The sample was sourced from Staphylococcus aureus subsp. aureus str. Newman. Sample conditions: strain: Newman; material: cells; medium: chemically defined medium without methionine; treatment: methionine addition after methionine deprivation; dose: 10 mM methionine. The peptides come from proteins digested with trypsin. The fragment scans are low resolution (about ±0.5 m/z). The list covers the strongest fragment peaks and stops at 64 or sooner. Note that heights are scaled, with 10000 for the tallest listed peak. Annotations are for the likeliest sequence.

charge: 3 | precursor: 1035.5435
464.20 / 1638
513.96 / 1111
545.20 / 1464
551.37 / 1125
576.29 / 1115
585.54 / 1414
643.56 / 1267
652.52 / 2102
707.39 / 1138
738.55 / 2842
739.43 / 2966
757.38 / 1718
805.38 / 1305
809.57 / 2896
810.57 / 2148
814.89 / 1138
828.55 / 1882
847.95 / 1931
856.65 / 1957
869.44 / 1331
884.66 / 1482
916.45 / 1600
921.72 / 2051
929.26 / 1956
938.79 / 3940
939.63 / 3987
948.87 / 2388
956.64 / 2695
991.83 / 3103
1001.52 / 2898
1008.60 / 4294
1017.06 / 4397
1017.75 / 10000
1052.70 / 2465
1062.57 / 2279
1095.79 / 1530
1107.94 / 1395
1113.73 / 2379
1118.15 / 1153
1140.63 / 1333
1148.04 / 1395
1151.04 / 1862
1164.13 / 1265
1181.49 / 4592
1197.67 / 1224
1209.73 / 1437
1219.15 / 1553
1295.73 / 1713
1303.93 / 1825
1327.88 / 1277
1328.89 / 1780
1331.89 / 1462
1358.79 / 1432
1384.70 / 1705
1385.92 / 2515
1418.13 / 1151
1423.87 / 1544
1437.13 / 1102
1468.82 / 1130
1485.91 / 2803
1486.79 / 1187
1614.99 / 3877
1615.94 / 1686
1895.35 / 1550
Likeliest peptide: no confident match
Observed mass: 3103.609 Da